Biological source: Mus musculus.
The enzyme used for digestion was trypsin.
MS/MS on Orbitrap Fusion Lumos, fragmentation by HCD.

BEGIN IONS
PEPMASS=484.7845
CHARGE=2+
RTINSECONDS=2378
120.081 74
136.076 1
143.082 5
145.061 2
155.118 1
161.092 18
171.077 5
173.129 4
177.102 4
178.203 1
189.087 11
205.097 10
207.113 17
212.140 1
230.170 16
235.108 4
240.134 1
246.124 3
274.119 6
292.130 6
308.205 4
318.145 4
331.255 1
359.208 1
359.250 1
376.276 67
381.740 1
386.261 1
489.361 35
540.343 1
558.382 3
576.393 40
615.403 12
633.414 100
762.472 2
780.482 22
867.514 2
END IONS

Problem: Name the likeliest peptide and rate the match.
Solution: TSFGSLK(tmt) 0.99

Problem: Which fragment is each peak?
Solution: 120.08: Imm-F | 145.06: internal GS | 161.09: a2 | 171.08: b2-H2O | 177.10: internal FG-CO | 189.09: b2 | 205.10: internal FG | 207.11: internal SF-CO | 230.17: whole tag | 235.11: internal SF | 274.12: internal SFG-H2O | 292.13: internal SFG | 308.21: y4-H2O++ | 318.15: b3-H2O | 359.25: y1-NH3 | 376.28: y1 | 381.74: y5-H2O++ | 489.36: y2 | 558.38: y3-H2O | 576.39: y3 | 615.40: y4-H2O | 633.41: y4 | 762.47: y5-H2O | 780.48: y5 | 867.51: y6

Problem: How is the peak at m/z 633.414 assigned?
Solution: That peak, m/z 633.414, is y4: the last 4 residues (GSLK), charge 1+.

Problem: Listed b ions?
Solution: b2.

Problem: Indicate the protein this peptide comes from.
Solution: NADH dehydrogenase [ubiquinone] flavoprotein 1, mitochondrial (Ndufv1, Q91YT0), residues 30 to 36.

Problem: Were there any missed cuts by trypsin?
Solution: Zero.